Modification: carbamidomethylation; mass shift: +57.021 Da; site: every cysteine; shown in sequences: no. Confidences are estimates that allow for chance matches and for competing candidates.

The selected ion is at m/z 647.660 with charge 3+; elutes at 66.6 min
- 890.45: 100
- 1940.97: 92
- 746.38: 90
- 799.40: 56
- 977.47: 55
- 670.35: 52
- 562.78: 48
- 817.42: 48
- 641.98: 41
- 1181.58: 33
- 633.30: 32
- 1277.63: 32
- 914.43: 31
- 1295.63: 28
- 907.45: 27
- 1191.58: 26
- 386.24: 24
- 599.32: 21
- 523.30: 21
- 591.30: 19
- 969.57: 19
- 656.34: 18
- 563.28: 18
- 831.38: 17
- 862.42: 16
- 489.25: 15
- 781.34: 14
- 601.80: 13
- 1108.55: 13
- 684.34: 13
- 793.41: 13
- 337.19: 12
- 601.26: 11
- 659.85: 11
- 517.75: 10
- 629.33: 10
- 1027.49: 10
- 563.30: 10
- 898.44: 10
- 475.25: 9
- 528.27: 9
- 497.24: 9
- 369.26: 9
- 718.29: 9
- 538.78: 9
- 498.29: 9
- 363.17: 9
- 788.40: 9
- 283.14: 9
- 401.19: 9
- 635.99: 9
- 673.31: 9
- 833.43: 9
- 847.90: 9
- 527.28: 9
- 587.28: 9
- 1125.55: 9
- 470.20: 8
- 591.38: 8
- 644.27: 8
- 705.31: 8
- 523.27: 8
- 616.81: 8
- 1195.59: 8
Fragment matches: internal-AFSG (363.17), y4 (386.24), y9++ (489.25), b9-NH3++ (517.75), y5 (523.30), y10++ (562.78), b5 (633.30), p-NH3+++ (641.98), b6 (746.38), b7-H2O (799.40), b7 (817.42), y7 (833.43), b15++ (862.42), y8 (890.45), y16-NH3++ (898.44), y9 (977.47), b10 (1108.55), y11 (1195.59), p (1940.97)
Interpretation: KNNFELAFSGYFHPAAK - almost certain, 99%
Modifications: none; Formula: C92H129N23O24; Bond coverage: 9 of 16; From protein: Outer membrane protein beta-barrel domain-containing protein (Fjoh_1745, A5FJ38); Taxon: Flavobacterium johnsoniae; Order not shown by the fragments: K1-E5, Y11-F12, P14-A15, A16-K17
Likely also present: NGPLDEATFFGK (2+), giving b5 (497.24), y5 (599.32), y6 (670.35), y8 (914.43), y11 (1181.58)

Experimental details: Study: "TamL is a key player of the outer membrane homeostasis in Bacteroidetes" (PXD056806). Species of origin: Flavobacterium johnsoniae. Conditions of this sample: medium: CYE medium. Protein digestion was performed with trypsin. Instrument: timsTOF Pro.